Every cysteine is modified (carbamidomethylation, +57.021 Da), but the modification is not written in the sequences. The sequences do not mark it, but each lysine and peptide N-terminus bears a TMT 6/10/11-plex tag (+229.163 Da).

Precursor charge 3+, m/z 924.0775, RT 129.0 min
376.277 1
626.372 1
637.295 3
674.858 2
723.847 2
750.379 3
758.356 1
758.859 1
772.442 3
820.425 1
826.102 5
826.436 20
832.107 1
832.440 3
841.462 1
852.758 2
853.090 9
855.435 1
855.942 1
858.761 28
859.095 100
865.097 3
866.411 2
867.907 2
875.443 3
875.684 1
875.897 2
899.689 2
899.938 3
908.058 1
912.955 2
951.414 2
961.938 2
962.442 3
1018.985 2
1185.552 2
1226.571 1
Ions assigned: 637.30 -> y5, 750.38 -> y6 +I, 723.85 -> y10²⁺, 772.44 -> b5, 674.86 -> y10-H3PO4²⁺, 758.36 -> y11-H3PO4²⁺, 841.46 -> b6-H3PO4, 1226.57 -> b9-H3PO4, 961.94 -> b13-H3PO4²⁺, 758.86 -> y11-H3PO4²⁺ M+1, 962.44 -> b13-H3PO4²⁺ M+1
Potential peptides:
- NSEIVS(ph)FAS(ph)GKS(ph)DIGFEER [0.80]
- NS(ph)EIVSFAS(ph)GKS(ph)DIGFEER [0.05]
The fragments leave the site open.
Protein match: Guanylate cyclase alpha (GCalpha, Q8IHY1) | Observed mass: 2769.211 Da

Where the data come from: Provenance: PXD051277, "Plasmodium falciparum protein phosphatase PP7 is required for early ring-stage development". Source organism: Plasmodium falciparum 3D7. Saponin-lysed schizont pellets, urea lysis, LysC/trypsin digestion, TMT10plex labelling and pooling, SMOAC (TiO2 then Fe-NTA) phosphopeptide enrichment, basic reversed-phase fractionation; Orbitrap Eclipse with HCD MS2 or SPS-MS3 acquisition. Recorded for this sample: strain: 3D7 DiCre PP7-HA:loxP; material: schizonts (saponin-lysed parasite pellet); medium: RPMI 1640 with Albumax II in human erythrocytes; extract: SMOAC phosphopeptide enrichment, basic reversed-phase fractionation; tmt channels: vehicle (DMSO) vs rapamycin-induced PP7 disruption, 5 each; fraction: fraction 4. Digest: trypsin. The instrument was Orbitrap Eclipse, and the fragmentation method was CID.